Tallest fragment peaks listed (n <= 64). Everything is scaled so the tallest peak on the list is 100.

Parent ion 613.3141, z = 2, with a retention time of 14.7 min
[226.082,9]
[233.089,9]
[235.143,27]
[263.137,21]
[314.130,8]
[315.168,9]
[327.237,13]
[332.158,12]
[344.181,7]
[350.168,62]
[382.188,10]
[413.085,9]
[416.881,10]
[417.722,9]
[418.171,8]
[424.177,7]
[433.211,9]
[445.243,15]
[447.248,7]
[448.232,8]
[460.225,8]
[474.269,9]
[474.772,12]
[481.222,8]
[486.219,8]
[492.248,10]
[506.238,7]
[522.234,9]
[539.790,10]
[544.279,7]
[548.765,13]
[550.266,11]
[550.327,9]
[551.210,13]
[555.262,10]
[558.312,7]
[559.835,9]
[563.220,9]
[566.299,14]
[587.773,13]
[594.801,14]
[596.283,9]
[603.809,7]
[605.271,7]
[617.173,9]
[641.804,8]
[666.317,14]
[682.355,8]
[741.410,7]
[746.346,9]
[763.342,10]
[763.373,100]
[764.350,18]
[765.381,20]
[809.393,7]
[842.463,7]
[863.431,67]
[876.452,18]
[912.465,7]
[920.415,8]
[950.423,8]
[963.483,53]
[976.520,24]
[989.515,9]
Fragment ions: 666.317: y5+; 763.373: y6+ +P; 382.188: y6++; 876.452: y7+ +I; 963.483: y8+ +S; 263.137: b2+ +VY; 350.168: b3+ +S; 746.346: y6-NH3+; 555.262: y9-NH3++; 332.158: b3-H2O+; 445.243: b4-H2O+; 235.143: a2+
Putative peptide: VYSIPSEQFR
How sure: 90%
Modifications: none
Elemental formula: C56H84N14O17
Calculated monoisotopic mass: 1224.6139 Da
Share of listed intensity explained: 38%

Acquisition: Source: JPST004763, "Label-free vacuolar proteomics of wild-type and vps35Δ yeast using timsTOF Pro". Sample source (organism): Saccharomyces cerevisiae. Recorded for this sample: strain: BY4741; material: isolated vacuoles; genotype: wild type; time: stationary phase. Digestion: trypsin. Recorded on timsTOF Pro.